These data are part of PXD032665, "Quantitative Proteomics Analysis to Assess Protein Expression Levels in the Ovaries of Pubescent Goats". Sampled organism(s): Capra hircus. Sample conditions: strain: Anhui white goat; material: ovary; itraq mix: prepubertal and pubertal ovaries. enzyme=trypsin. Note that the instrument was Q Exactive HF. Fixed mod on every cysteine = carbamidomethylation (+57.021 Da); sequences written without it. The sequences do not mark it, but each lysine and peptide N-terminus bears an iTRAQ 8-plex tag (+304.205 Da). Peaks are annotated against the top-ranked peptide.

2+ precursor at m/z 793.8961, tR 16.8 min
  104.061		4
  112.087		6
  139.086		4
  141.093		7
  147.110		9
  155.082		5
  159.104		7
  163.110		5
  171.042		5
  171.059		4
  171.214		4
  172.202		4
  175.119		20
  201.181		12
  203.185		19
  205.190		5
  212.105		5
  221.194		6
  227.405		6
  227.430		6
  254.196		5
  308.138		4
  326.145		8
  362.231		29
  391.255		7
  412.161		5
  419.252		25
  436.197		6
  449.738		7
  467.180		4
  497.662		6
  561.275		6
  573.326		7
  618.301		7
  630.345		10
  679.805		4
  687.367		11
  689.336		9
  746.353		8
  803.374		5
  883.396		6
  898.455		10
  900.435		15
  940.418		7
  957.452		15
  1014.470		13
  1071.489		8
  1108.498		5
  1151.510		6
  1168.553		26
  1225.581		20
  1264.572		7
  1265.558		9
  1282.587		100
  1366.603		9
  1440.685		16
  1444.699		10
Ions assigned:
b1 362.231
y15 1168.553
b2 419.252
y1 175.119
y16 1225.581
y12 957.452
y11 900.435
y13 1014.470
b6 687.367
b9 898.455
b5 630.345
y8 689.336
y9 746.353
y14 1071.489
b4 573.326
a2 391.255
y7 618.301
y12-NH3 940.418
y11-NH3 883.396
y6 561.275
y15-NH3 1151.510
imm R-NH3 112.087
internal GP 155.082
y10 803.374
internal GPG 212.105
Shortlist:
- GGPGGGPGGAGGGSGQR, probability 99%
Modifications: only the fixed ones
Elemental formula: C56[13C]7H103N24[15N]O23
Theoretical neutral mass: 1585.7864 Da
Precursor mass error: -5.5 ppm
Protein match: Phosphofurin acidic cluster sorting protein 1 (PACS1, A0A452FQ37)